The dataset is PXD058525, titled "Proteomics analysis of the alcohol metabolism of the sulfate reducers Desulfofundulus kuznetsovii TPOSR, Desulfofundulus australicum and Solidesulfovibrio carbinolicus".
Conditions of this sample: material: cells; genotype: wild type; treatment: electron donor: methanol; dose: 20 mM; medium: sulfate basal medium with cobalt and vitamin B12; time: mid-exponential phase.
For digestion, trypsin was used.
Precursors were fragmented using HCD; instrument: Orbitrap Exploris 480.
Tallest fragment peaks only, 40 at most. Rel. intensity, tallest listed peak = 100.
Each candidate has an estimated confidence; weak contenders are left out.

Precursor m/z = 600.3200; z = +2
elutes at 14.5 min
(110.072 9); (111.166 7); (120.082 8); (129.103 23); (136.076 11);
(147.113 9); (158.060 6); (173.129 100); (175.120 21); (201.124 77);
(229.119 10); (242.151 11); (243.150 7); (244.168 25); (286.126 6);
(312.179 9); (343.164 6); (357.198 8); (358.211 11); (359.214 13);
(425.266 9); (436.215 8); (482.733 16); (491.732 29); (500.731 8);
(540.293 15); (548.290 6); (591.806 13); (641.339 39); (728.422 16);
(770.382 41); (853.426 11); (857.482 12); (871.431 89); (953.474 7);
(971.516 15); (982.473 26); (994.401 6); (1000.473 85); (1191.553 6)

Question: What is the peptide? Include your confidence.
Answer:
#1 DLNEEIGGKPK (very strong, 99%)

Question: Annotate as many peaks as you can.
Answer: 201.124 = a2 | 244.168 = y2 | 129.103 = y1-H2O | 728.422 = y7 | 971.516 = y9 | 591.806 = prec-NH3^2 | 857.482 = y8 | 229.119 = b2 | 147.113 = y1 | 343.164 = b3
Probably mixed in: SLETETDIHR, 2+, precursor 600.80. Ions: 175.120 = y1 | 312.179 = y2 | 425.266 = y3 | 540.293 = y4 | 641.339 = y5 | 770.382 = y6 | 871.431 = y7 | 1000.473 = y8